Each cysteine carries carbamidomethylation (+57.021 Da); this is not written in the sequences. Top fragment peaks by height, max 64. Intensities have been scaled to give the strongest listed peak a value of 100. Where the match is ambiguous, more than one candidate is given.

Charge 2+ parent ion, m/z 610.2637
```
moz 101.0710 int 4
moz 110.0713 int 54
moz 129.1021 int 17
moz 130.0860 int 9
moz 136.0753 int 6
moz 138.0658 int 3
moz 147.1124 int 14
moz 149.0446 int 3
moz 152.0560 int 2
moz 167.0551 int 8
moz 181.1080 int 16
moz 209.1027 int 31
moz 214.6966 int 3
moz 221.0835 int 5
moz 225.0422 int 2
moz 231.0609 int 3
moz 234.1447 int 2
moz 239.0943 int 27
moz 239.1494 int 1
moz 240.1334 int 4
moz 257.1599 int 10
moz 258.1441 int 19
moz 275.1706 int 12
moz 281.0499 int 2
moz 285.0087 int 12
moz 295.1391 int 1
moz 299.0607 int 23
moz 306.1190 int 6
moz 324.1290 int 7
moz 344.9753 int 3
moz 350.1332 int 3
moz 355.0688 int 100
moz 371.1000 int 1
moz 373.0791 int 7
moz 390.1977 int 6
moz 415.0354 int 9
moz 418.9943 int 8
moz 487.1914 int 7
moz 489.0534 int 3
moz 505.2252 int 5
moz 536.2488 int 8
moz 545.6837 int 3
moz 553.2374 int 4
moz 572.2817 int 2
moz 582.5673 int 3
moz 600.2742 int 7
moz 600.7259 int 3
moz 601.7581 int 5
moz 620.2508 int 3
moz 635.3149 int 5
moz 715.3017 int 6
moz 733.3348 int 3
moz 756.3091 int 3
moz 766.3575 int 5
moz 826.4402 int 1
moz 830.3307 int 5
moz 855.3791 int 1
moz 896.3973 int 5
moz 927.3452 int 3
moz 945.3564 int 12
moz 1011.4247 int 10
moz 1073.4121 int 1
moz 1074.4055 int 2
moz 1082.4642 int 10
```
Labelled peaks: imm(Q) = 101.0710, imm(H) = 110.0713, y_1-H2O+ = 129.1021, y_1-NH3+ = 130.0860, imm(Y) = 136.0753, y_1+ = 147.1124, a_2+ = 181.1080, b_2+ = 209.1027, N[Deamidated]D internal = 231.0609, y_2-H2O+ = 257.1599, y_2-NH3+ = 258.1441, y_2+ = 275.1706, b_3-H2O+ = 306.1190, b_3+ = 324.1290, ADY internal = 350.1332, y_3+ = 390.1977, b_4+ = 487.1914, y_4+ = 505.2252, a_5+ = 572.2817, b_5+ = 600.2742, y_5+ = 620.2508, b_6+ = 715.3017, y_6+ = 733.3348, b_7+ = 830.3307, y_7+ = 896.3973, b_8-H2O+ = 927.3452, b_8+ = 945.3564, y_8+ = 1011.4247, b_9+ = 1073.4121, y_9+ = 1082.4642
Assignment: HADYLN[Deamidated]DDQK (99%)
Molecular formula: C51H74N14O21 | Matched intensity: 52% | Cleavages seen: 9 of 9 | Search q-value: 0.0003 | Order taken from the database: none

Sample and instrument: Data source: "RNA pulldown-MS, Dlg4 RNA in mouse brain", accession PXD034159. Sampled organism(s): Mus musculus. The study aims to find brain RNA-binding proteins that prefer m6A-modified RNA. Biotinylated RNA baits from a known m6A site in the Dlg4 (PSD-95) mRNA 3'-UTR, carrying m6A or unmodified A, were used for pulldowns from mouse brain lysate. Enrichment was compared against the A-RNA and no-RNA pulldowns. Cleaved with trypsin. Instrument | Q Exactive HF.